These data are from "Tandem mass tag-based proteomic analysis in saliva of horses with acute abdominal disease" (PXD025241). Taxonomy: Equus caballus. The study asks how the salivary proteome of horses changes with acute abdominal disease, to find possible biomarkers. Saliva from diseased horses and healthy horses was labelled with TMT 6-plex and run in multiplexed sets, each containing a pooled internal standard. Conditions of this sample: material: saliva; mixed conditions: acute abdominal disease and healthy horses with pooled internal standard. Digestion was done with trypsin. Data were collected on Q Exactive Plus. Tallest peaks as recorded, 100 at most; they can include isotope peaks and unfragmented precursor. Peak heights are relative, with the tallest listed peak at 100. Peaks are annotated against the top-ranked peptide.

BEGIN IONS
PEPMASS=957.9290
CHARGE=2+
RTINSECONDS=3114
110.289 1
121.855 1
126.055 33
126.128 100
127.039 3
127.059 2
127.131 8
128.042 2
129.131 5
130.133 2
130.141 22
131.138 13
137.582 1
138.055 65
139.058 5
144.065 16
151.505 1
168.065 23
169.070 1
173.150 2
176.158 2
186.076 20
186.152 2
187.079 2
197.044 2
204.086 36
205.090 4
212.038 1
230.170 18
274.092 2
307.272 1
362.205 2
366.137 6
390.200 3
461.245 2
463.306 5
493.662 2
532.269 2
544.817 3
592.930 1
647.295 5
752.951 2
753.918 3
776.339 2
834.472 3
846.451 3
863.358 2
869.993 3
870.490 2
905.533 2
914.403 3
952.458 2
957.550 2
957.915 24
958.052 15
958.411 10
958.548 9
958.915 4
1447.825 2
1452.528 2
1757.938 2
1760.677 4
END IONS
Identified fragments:
m/z 463.306: y2+ +K[TMT6plex]S
m/z 390.200: b1+ +[TMT6plex]-C[Carbamidomethyl]
m/z 461.245: b2+ +A
m/z 532.269: b3+ +A
m/z 647.295: b4+ +D
m/z 776.339: b5+ +E
m/z 863.358: b6+ +S
m/z 1452.528: b11+
m/z 362.205: a1+
m/z 230.170: tag ion
m/z 126.128: tag reporter
m/z 127.131: tag reporter
m/z 129.131: tag reporter
m/z 130.133: tag reporter
m/z 130.141: tag reporter
m/z 131.138: tag reporter
Call: [TMT6plex]-C[Carbamidomethyl]AADESAENC[Carbamidomethyl]DK[TMT6plex]S
Confidence: fair, 75%
Alternatives: none of these [speculative, 25%]